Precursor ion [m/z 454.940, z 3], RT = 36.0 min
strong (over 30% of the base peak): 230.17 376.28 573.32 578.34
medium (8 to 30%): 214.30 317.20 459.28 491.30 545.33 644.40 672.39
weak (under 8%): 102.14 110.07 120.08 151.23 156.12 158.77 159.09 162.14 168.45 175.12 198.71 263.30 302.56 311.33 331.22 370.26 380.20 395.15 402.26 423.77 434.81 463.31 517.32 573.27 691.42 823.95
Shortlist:
* [TMT6plex]-TAGNVLSDK[TMT6plex] (almost certain, 99%)
Molecular formula: C53[13C]8H105N13[15N]2O19
Theoretical neutral mass: 1361.7920 Da
Bonds covered: 8 of 8
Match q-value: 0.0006
Observed mass: 1361.798 Da
Order not shown by the fragments: none
Assigned peaks: 230.17 is cleaved tag, 331.22 is b1, 376.28 is y1, 402.26 is b2, 459.28 is b3, 491.30 is y2, 545.33 is a4, 573.32 is b4, 578.34 is y3, 644.40 is a5, 672.39 is b5, 691.42 is y4

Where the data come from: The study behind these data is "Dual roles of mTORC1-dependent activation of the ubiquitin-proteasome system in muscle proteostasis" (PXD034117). Organism: Mus musculus. Sample conditions: material: skeletal muscle. Digestion of the proteins employed trypsin. Tandem mass spectra were obtained on Q Exactive HF.